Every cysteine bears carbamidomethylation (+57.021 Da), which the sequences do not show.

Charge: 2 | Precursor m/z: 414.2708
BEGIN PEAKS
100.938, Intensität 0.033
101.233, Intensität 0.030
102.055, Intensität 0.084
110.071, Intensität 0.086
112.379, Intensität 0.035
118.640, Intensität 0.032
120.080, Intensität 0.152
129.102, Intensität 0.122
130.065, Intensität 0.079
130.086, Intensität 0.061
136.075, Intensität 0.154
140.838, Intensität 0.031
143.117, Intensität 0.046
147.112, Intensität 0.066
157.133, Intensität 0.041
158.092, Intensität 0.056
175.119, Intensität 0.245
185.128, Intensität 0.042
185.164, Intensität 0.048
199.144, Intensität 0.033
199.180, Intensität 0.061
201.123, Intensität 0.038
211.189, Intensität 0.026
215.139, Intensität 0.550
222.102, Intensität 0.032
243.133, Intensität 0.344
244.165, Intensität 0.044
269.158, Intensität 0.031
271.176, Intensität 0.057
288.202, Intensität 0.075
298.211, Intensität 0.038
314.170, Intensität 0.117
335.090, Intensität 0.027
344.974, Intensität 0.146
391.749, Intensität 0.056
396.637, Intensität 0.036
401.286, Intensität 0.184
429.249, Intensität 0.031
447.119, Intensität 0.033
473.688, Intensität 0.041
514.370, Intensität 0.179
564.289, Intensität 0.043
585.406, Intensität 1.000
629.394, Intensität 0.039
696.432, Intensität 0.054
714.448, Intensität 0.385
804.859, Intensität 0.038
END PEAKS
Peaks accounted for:
  175.119 y1
  288.202 y2
  401.286 y3
  514.370 y4
  585.406 y5
  714.448 y6
  243.133 b2
  314.170 b3
  158.092 y1-NH3
  271.176 y2-NH3
  696.432 y6-H2O
  215.139 a2
  157.133 AL-CO internal
  185.128 AL internal
  298.211 ALI internal
  102.055 immonium E
Assignment: LEALIIR
Match confidence: possible, 50%
Runners-up: LEALLLR - possible, 50%

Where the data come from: The analysed material came from Marchantia polymorpha. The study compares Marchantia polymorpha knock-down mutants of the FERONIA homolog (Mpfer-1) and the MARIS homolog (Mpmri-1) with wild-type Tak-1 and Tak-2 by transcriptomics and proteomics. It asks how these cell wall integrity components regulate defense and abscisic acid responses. Recorded for this sample: run type: fraction series; material: thallus with rhizoids; pooled conditions: Tak-1, Tak-2, Mpfer-1, Mpmri-1; extract: strong cation exchange fractionation; fraction: SCX fraction 8. Digestion: trypsin. Precursors were fragmented using HCD; instrument: Q Exactive Plus.